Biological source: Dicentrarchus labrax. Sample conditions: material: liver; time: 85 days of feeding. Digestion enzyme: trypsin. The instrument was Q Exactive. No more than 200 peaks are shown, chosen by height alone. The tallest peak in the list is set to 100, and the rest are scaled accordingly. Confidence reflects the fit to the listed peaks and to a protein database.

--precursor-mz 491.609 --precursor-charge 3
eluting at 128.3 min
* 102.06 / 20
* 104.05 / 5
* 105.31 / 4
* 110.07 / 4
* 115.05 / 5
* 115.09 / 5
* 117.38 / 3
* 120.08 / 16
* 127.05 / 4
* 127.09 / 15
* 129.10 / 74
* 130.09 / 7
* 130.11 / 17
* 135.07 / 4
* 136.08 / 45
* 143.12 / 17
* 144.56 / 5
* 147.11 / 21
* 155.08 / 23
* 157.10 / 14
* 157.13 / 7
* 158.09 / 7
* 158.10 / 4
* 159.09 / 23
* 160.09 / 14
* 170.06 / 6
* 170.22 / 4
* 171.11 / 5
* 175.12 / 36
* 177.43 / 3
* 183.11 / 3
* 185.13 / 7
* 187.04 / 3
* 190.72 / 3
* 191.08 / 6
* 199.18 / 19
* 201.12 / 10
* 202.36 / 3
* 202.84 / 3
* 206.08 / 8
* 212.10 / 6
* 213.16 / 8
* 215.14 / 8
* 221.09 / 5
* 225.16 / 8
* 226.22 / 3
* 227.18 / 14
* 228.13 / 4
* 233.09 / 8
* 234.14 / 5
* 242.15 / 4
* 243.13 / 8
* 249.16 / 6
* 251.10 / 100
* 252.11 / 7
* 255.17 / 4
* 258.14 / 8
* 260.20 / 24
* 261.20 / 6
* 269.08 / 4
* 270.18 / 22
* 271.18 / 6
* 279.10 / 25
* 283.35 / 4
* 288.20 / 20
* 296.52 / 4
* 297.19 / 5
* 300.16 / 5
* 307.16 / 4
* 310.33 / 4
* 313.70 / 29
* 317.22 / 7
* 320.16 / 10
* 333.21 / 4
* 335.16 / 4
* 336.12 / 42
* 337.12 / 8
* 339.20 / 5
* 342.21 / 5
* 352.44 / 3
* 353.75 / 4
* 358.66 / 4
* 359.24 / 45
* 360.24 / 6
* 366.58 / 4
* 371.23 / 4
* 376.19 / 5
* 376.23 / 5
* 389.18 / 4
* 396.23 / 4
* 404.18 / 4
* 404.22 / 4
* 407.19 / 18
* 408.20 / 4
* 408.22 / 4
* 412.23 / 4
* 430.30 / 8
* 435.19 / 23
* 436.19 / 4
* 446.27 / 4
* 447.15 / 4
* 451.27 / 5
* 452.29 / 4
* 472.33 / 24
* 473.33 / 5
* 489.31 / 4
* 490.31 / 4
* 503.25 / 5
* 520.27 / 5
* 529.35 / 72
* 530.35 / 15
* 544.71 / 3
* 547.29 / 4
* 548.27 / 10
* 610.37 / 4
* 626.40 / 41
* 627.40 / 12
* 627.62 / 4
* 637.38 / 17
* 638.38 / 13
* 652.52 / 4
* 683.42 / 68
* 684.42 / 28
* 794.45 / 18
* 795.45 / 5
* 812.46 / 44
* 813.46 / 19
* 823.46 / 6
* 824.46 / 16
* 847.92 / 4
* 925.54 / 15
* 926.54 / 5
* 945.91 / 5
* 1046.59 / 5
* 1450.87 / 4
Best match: DYGVLLEGPGIALR (99%)
Elemental formula: C67H109N17O20
Calculated mass: 1471.8035 Da
Intensity explained: 71%
Cleavages seen: 12 of 13
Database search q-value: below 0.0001
Neutral mass: 1471.805 Da
Order not shown by the fragments: D1-Y2
Annotated peaks:
a(2) 251.10
internal GV-CO 129.10
y(5) 529.35
y(7) 683.42
imm. Y 136.08
y(3) 359.24
y(8) 812.46
b(3) 336.12
y(6) 626.40
y(1) 175.12
y(6)²⁺ 313.70
y(7) isotope 684.42
b(2) 279.10
y(4) 472.33
b(4) 435.19
internal GP 155.08
internal GVL 270.18
y(2) 288.20
imm. E 102.06
internal LL-CO 199.18
y(8) isotope 813.46
y(8)-H2O 794.45
a(4) 407.19
internal GV-CO isotope 130.11
internal GI-CO 143.12
y(9) 925.54
y(5) isotope 530.35
internal GP-CO 127.09
internal GV 157.10
internal LL 227.18
y(6) isotope 627.40
b(5) 548.27
internal YGV 320.16
internal LE-CO 215.14
b(3) isotope 337.12
internal VL 213.16
internal LE 243.13
a(2) isotope 252.11
y(1)-NH3 158.09
internal IA-CO 157.13
internal IA 185.13
y(2)-NH3 271.18
internal GPG 212.10
y(3) isotope 360.24
internal PGIA 339.20
internal LEG 300.16
y(4) isotope 473.33
internal GI 171.11
a(5) 520.27
y(9) isotope 926.54
y(8)-H2O isotope 795.45
y(7)²⁺ 342.21
internal YG 221.09
internal GV isotope 158.10
internal GIA 242.15
b(4) isotope 436.19
internal PGIAL 452.29
a(4) isotope 408.20